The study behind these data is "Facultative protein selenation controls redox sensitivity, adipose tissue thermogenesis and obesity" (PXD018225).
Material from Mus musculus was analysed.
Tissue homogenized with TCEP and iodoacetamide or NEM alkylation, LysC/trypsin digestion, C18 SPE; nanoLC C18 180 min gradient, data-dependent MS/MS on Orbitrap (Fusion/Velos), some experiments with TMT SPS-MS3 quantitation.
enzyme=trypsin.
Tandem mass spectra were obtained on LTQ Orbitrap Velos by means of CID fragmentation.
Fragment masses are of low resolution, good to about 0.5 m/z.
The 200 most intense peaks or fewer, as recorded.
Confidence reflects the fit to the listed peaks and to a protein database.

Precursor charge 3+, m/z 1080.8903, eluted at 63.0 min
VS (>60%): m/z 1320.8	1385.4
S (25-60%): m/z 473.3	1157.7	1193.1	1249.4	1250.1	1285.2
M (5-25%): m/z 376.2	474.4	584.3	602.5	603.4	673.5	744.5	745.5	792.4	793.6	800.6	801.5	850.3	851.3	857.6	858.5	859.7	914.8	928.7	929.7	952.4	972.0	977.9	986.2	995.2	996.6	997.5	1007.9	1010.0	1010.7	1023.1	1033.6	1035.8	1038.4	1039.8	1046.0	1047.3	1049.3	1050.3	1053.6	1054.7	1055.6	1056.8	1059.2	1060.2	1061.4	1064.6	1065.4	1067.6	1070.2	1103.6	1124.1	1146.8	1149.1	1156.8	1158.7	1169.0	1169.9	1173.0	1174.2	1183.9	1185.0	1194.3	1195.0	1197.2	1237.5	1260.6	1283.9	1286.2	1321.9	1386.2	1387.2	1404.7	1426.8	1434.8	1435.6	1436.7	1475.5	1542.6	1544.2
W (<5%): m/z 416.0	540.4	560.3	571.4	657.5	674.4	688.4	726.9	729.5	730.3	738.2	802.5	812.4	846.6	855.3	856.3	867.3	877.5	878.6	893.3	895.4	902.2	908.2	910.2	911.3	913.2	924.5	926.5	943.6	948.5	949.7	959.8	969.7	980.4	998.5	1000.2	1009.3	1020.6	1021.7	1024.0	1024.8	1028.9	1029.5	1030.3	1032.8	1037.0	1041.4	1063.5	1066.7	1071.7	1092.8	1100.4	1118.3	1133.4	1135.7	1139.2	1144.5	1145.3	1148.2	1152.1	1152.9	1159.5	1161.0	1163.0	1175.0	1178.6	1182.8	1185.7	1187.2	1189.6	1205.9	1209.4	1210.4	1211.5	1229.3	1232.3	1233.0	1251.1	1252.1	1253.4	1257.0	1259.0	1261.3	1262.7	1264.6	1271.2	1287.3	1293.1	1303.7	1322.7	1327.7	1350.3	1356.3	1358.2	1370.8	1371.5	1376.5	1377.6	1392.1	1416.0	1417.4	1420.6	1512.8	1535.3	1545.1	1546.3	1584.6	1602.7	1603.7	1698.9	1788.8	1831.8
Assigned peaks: y1 at 376.2; y2 at 473.3; y3 at 602.5; y4 at 673.5; y5 at 744.5; y6 at 857.6; y7 at 928.7; y9 at 1185.7; y13 at 1788.8; b3 at 729.5; b4 at 800.6; b8 at 1195.0; b12 at 1698.9; b12²⁺ at 850.3; b13²⁺ at 914.8; b18²⁺ at 1249.4; b10-H2O at 1434.8; y2+i at 474.4; y4+i at 674.4; y6+i at 858.5
Top candidate: (tmt)-K(tmt)AAAPAPEEEMDEC(nem)EQALAAEPK(tmt) (99%)
Bonds covered: 14 of 22; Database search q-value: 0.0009; Organism: Mus musculus; Observed mass: 3239.649 Da